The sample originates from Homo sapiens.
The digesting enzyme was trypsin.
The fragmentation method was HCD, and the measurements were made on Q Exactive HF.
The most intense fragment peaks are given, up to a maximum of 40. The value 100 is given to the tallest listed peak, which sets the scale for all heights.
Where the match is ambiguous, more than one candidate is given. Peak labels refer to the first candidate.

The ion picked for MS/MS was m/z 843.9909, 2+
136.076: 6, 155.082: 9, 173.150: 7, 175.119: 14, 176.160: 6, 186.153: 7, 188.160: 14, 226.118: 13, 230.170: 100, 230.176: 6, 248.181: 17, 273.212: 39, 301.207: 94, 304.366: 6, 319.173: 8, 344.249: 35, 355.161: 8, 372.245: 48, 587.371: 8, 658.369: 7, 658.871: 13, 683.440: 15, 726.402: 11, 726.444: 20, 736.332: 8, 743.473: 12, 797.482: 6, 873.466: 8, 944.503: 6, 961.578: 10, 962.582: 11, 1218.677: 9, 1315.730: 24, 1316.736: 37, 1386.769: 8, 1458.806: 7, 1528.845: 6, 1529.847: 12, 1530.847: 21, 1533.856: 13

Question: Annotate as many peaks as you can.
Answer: {"y1+": 175.119, "y4+": 743.473, "y6+": 961.578, "y9+": 1218.677, "y10+": 1315.730, "y10++": 658.369, "y11+": 1386.769, "b1+": 301.207, "b2+": 372.245, "b6+": 726.402, "b7+": 873.466, "b8+": 944.503, "y4-NH3+": 726.444, "y5-NH3+": 797.482, "a1+": 273.212, "a2+": 344.249, "int PG": 155.082, "int APG": 226.118, "int PGAE": 355.161, "cleaved tag": 230.170, "y6+ isotope": 962.582, "y10+ isotope": 1316.736}

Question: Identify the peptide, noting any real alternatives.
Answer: [TMT6plex]-AAPGAEFAPNK[TMT6plex]R [high]

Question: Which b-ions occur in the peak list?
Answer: b1, b2, b6, b7 and b8.

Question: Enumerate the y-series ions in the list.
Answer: y1, y4, y6, y9, y10 and y11.

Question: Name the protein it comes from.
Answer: Non-POU domain-containing octamer-binding protein (NONO, Q15233), residues 457 to 468.